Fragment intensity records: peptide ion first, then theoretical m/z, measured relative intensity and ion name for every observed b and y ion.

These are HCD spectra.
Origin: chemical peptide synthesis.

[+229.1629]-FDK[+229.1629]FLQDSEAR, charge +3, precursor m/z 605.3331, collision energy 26
784.922 ... 100 (b9++)
676.884 ... 67 (b7++)
246.156 ... 54 (y2)
462.231 ... 32 (y4)
661.867 ... 22 (y9++)
820.440 ... 17 (b10++)
492.266 ... 13 (b2)
555.342 ... 10 (b5++)
619.371 ... 9 (b6++)
719.380 ... 8 (y10++)
175.119 ... 7 (y1)
498.800 ... 5 (b4++)
720.400 ... 4 (b8++)
425.265 ... 3 (b3++)
965.469 ... 3 (y8)
377.239 ... 2 (b1)

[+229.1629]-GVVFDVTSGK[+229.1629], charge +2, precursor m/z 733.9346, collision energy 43
386.260 ... 100 (b2)
747.424 ... 95 (b5)
287.192 ... 73 (b1)
485.328 ... 54 (b3)
621.377 ... 31 (y4)
720.445 ... 30 (y5)
520.329 ... 29 (y3)
433.297 ... 24 (y2)
376.276 ... 18 (y1)
632.397 ... 16 (b4)
982.541 ... 15 (y7)
835.472 ... 13 (y6)
846.492 ... 13 (b6)
1081.609 ... 7 (y8)
947.540 ... 5 (b7)
1034.572 ... 3 (b8)

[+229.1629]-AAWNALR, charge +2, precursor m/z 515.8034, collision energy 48
175.119 ... 100 (y1)
372.244 ... 89 (b2)
301.207 ... 53 (b1)
672.367 ... 40 (b4)
558.324 ... 28 (b3)
288.203 ... 8 (y2)
359.240 ... 8 (y3)
473.283 ... 5 (y4)
743.404 ... 5 (b5)
730.399 ... 4 (y6)
659.362 ... 3 (y5)

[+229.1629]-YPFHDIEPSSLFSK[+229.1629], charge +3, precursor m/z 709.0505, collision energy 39
445.224 ... 100 (b5++)
637.355 ... 30 (b3)
463.308 ... 24 (y2)
610.376 ... 23 (y3)
994.577 ... 15 (y7)
387.710 ... 14 (b4++)
393.234 ... 13 (b1)
566.287 ... 12 (b7++)
376.276 ... 11 (y1)
889.441 ... 8 (b5)
501.766 ... 7 (b6++)
723.460 ... 6 (y4)
810.492 ... 6 (y5)
897.524 ... 5 (y6)
1131.567 ... 4 (b7)
490.286 ... 3 (b2)
774.414 ... 3 (b4)
1002.525 ... 2 (b6)
1123.620 ... 2 (y8)
614.814 ... 1 (b8++)

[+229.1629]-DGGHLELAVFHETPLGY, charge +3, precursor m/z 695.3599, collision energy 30
419.716 ... 100 (b6++)
818.420 ... 90 (b13++)
298.653 ... 52 (b4++)
449.239 ... 47 (y4)
767.896 ... 47 (b12++)
476.258 ... 45 (b7++)
511.777 ... 44 (b8++)
239.103 ... 43 (y2)
923.488 ... 40 (b15++)
182.081 ... 35 (y1)
596.299 ... 33 (b4)
355.195 ... 28 (b5++)
561.311 ... 20 (b9++)
1133.563 ... 12 (y10)
703.375 ... 11 (b11++)
951.999 ... 11 (b16++)
1268.684 ... 10 (b10)
634.845 ... 9 (b10++)
550.287 ... 8 (y5)
866.946 ... 8 (b14++)
1062.526 ... 8 (y9)
951.510 ... 7 (b7)
1121.615 ... 7 (b9)
1246.647 ... 7 (y11)
345.197 ... 6 (b1)
963.457 ... 6 (y8)
1022.547 ... 6 (b8)
352.187 ... 5 (y3)
459.240 ... 5 (b3)

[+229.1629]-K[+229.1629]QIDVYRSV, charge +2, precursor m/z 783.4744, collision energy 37
623.351 ... 100 (y5)
943.598 ... 79 (b4)
472.302 ... 65 (b4++)
681.419 ... 32 (b7++)
524.283 ... 21 (y4)
603.368 ... 21 (b6++)
587.428 ... 20 (b1)
521.837 ... 18 (b5++)
724.935 ... 12 (b8++)
715.487 ... 11 (b2)
979.521 ... 11 (y8)
828.571 ... 9 (b3)
1042.666 ... 9 (b5)
738.378 ... 7 (y6)
361.219 ... 5 (y3)
851.462 ... 5 (y7)
1205.729 ... 3 (b6)
205.118 ... 2 (y2)

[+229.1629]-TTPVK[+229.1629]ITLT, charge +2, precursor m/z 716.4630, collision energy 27
656.934 ... 100 (b8++)
600.392 ... 57 (b7++)
549.868 ... 28 (b6++)
1000.660 ... 27 (y7)
432.266 ... 21 (b2)
1101.708 ... 14 (y8)
493.326 ... 13 (b5++)
331.218 ... 12 (b1)
628.387 ... 3 (b4)
1098.729 ... 2 (b6)
500.834 ... 1 (y7++)

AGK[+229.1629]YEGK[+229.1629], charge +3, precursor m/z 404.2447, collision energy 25
433.297 ... 100 (y2)
486.324 ... 57 (b3)
562.340 ... 35 (y3)
376.276 ... 13 (y1)
570.345 ... 9 (y6++)
129.066 ... 8 (b2)
541.834 ... 8 (y5++)
243.666 ... 7 (b3++)
389.718 ... 7 (b5++)
649.387 ... 7 (b4)
363.205 ... 6 (y4++)
725.403 ... 5 (y4)
325.197 ... 3 (b4++)
217.152 ... 1 (y2++)

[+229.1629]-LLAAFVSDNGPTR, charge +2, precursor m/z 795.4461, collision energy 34
544.284 ... 100 (y5)
343.254 ... 77 (b1)
456.338 ... 50 (b2)
527.375 ... 39 (b3)
598.413 ... 31 (b4)
745.481 ... 25 (b5)
1046.608 ... 25 (b8)
1247.638 ... 23 (y12)
1134.554 ... 22 (y11)
844.549 ... 16 (b6)
1063.517 ... 16 (y10)
175.119 ... 13 (y1)
992.480 ... 12 (y9)
430.241 ... 9 (y4)
746.343 ... 8 (y7)
845.411 ... 8 (y8)
373.219 ... 4 (y3)
931.581 ... 4 (b7)
659.311 ... 3 (y6)
1160.651 ... 3 (b9)
1217.673 ... 3 (b10)
1415.773 ... 2 (b12)

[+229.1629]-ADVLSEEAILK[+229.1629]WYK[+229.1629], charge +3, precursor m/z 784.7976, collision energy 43
416.234 ... 100 (b2)
376.276 ... 38 (y1)
515.303 ... 36 (b3)
539.339 ... 31 (y2)
725.418 ... 28 (y3)
628.387 ... 27 (b4)
973.504 ... 20 (b7)
1044.541 ... 20 (b8)
301.207 ... 16 (b1)
844.461 ... 15 (b6)
715.419 ... 12 (b5)
1157.625 ... 9 (b9)
814.487 ... 8 (b11++)
598.384 ... 7 (y5++)
541.842 ... 6 (y4++)
1082.676 ... 6 (y4)
690.444 ... 4 (y7++)
1195.760 ... 4 (y5)
1270.709 ... 4 (b10)
654.926 ... 3 (y6++)
863.003 ... 2 (y10++)
919.545 ... 2 (y11++)
907.527 ... 1 (b12++)
1308.844 ... 1 (y6)

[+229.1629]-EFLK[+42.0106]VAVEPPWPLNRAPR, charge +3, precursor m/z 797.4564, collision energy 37
602.341 ... 100 (y10++)
789.471 ... 36 (b4)
888.539 ... 24 (b5)
395.239 ... 20 (b4++)
959.576 ... 19 (b6)
1187.687 ... 18 (b8)
1058.645 ... 14 (b7)
1203.675 ... 13 (y10)
444.773 ... 12 (b5++)
359.213 ... 11 (b1)
175.119 ... 10 (y1)
506.281 ... 10 (b2)
553.815 ... 10 (y9++)
619.365 ... 10 (b3)
412.248 ... 6 (y7++)
480.292 ... 6 (b6++)
823.490 ... 6 (y7)
666.862 ... 5 (y11++)
1016.578 ... 5 (y17++)
272.172 ... 4 (y2)
343.209 ... 4 (y3)

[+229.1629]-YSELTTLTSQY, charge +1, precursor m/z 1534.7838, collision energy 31
924.488 ... 100 (b6)
823.440 ... 84 (b5)
609.308 ... 82 (b3)
722.392 ... 77 (b4)
1037.572 ... 66 (b7)
1138.619 ... 52 (b8)
393.234 ... 21 (b1)
480.266 ... 16 (b2)
1353.710 ... 15 (b10)
1225.651 ... 12 (b9)
310.140 ... 1 (y2)
397.172 ... 1 (y3)

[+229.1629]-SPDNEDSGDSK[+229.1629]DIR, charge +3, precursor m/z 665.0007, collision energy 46
288.203 ... 100 (y2)
175.119 ... 40 (y1)
317.202 ... 24 (b1)
529.282 ... 22 (b3)
643.325 ... 9 (b4)
887.394 ... 7 (b6)
424.264 ... 4 (y5++)
553.804 ... 4 (y8++)
772.367 ... 3 (b5)
847.520 ... 3 (y5)
403.230 ... 2 (y3)
853.399 ... 2 (b12++)
1106.600 ... 2 (y8)
1146.475 ... 2 (b9)
732.860 ... 1 (y11++)
838.900 ... 1 (y13++)

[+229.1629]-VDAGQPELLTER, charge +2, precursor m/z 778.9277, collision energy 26
444.266 ... 100 (b2)
175.119 ... 50 (y1)
329.239 ... 50 (b1)
700.383 ... 50 (b5)